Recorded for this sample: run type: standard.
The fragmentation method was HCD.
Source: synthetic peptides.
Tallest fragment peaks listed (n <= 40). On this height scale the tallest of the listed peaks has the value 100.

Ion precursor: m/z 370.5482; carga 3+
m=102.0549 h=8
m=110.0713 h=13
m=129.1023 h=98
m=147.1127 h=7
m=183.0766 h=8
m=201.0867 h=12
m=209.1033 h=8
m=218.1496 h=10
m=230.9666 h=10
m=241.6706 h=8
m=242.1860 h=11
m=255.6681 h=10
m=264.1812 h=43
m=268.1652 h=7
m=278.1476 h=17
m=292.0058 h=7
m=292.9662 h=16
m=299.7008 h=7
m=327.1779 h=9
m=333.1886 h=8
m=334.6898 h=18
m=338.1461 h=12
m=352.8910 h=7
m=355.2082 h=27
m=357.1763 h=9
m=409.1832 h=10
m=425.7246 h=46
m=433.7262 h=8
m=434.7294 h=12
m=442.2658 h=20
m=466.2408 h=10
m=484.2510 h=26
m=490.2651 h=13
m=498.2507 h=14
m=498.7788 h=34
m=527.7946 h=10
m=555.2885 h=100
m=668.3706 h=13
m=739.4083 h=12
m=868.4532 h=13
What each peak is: y1+ 147.11 | y2+ 218.15 | y3+ 355.21 | y4+ 484.25 | y5+ 555.29 | y5++ 278.15 | y6+ 668.37 | y6++ 334.69 | y7+ 739.41 | y8+ 868.45 | y8++ 434.73 | y9++ 498.78 | b2+ 242.19 | b4+ 442.27 | y1-H2O+ 129.10 | y4-H2O+ 466.24 | y8-H2O++ 425.72 | y9-NH3++ 490.27 | internal-EA-H2O 183.08 | internal-EA 201.09 | internal-HA 209.10 | internal-AEH 338.15 | internal-AEHA 409.18 | immonium E 102.05 | immonium H 110.07
Leading candidate: LKEAIAEHAK - 0.99
Calculated monoisotopic mass: 1108.6241 Da
Intensity explained: 77%
Cleavages seen: 9 of 9
Order not fixed by the main ion series: none